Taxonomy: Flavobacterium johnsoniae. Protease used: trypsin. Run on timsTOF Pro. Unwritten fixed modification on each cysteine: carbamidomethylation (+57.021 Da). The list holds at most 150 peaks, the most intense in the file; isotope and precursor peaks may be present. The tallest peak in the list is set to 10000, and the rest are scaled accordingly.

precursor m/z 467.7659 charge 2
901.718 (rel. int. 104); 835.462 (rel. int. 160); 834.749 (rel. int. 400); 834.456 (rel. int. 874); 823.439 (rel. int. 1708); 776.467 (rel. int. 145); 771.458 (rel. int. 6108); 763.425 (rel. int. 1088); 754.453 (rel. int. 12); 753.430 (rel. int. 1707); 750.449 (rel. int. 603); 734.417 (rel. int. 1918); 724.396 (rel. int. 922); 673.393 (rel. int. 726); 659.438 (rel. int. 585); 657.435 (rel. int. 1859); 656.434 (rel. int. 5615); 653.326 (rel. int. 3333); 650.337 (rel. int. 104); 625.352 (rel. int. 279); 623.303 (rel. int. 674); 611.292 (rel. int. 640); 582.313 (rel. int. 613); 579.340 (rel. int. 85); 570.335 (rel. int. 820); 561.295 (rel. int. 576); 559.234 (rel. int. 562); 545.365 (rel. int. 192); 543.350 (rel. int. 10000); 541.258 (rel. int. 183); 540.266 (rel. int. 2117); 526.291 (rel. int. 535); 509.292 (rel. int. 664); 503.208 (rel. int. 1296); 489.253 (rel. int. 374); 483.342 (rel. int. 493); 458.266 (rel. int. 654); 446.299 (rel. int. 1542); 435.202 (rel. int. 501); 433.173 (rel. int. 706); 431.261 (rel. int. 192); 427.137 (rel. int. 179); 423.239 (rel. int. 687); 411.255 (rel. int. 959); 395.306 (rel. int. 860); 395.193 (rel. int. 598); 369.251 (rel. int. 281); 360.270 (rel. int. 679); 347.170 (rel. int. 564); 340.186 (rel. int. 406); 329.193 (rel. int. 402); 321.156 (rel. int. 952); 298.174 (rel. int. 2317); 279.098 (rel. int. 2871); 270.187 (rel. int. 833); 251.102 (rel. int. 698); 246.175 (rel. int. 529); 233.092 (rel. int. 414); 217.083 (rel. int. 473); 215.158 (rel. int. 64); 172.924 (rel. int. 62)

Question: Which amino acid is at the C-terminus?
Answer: K = lysine.

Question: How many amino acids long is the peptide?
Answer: Residue count: 8.

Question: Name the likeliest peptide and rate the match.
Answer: YDLPSLVK (0.99)

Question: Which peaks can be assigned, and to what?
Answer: 446.30: y4, 543.35: y5, 656.43: y6, 771.46: y7, 279.10: b2, 251.10: a2, 298.17: internal-LPS, 657.44: y6 13C

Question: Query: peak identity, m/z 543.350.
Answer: The peak at m/z 543.350 is the ion y5, which here means the last 5 residues (PSLVK), charge 1+.

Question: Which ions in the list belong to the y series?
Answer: y4, y5, y6 and y7.

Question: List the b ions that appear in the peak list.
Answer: b2.